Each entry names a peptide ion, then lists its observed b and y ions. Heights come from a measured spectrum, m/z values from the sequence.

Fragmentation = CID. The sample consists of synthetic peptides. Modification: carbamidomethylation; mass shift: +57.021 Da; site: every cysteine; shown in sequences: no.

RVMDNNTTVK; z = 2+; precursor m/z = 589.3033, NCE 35
246.1812 (166) y2
347.2289 (111) y3
365.6687 (55) b6(2+)
387.2173 (185) b3
396.1983 (37) y7(2+)
416.1925 (74) b7(2+)
448.2766 (703) y4
466.7164 (19) b8(2+)
502.2442 (999) b4
511.2528 (130) y9(2+)
516.2505 (444) b9(2+)
562.3195 (259) y5
616.2872 (55) b5
676.3624 (703) y6
730.3301 (185) b6
791.3893 (111) y7
831.3777 (148) b7
922.4299 (55) y8
932.4254 (555) b8
1021.4983 (55) y9
1031.4939 (703) b9

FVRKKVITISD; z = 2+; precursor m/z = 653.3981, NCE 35
221.0768 (20) y2
330.2212 (10) b5(2+)
334.1609 (20) y3
403.2452 (20) b3
435.2086 (30) y4
436.2975 (110) b7(2+)
486.8213 (140) b8(2+)
530.3297 (80) y9(2+)
531.3401 (40) b4
543.3633 (999) b9(2+)
548.2926 (20) y5
586.8793 (519) b10(2+)
659.4351 (30) b5
758.5035 (80) b6
871.5876 (250) b7
903.5510 (20) y8
972.6353 (40) b8
1059.6521 (20) y9

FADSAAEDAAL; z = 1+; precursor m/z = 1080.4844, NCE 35
492.2089 (20) b5
518.2457 (30) y5
563.2460 (40) b6
589.2828 (40) y6
660.3199 (50) y7
692.2886 (90) b7
747.3519 (20) y8
807.3156 (140) b8
862.3788 (30) y9
878.3527 (519) b9
949.3898 (999) b10

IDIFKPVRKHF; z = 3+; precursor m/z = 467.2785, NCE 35
166.0863 (100) y1
229.1183 (190) b2
303.1452 (160) y2
342.2024 (50) b3
343.7085 (10) y5(2+)
392.2348 (90) y6(2+)
407.2471 (20) b7(2+)
431.2401 (170) y3
456.2823 (290) y7(2+)
485.2976 (20) b8(2+)
489.2708 (20) b4
529.8165 (759) y8(2+)
549.3452 (250) b9(2+)
586.3586 (889) y9(2+)
587.3412 (999) y4
617.3657 (20) b5
617.8746 (509) b10(2+)
643.8720 (829) y10(2+)
783.4624 (150) y6
911.5574 (10) y7
1097.6830 (20) b9

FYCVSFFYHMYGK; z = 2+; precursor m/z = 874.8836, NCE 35
311.1390 (70) b2
367.1976 (100) y3
471.1697 (230) b3
498.2381 (150) y4
570.2381 (50) b4
626.2682 (40) b9(2+)
635.2970 (200) y5
639.8024 (40) y10(2+)
657.2701 (40) b5
691.7885 (20) b10(2+)
719.8177 (629) y11(2+)
773.3201 (30) b11(2+)
798.3604 (340) y6
801.3494 (150) y12(2+)
804.3385 (50) b6
945.4287 (350) y7
951.4069 (40) b7
1092.4972 (360) y8
1114.4702 (30) b8
1179.5292 (999) y9
1251.5292 (150) b9
1278.5975 (370) y10
1382.5697 (150) b10
1438.6283 (220) y11
1545.6329 (180) b11
1602.6544 (40) b12

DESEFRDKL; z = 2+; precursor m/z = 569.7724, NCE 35
245.0768 (400) b2
260.1969 (140) y2
332.1089 (90) b3
339.7003 (40) y5(2+)
375.2238 (50) y3
382.6641 (70) b6(2+)
404.2216 (30) y6(2+)
440.1776 (30) b7(2+)
447.7376 (999) y7(2+)
461.1514 (50) b4
504.2251 (370) b8(2+)
512.2589 (779) y8(2+)
531.3250 (180) y4
608.2198 (10) b5
678.3933 (480) y5
764.3210 (290) b6
807.4359 (200) y6
879.3479 (360) b7
894.4680 (440) y7
1007.4429 (120) b8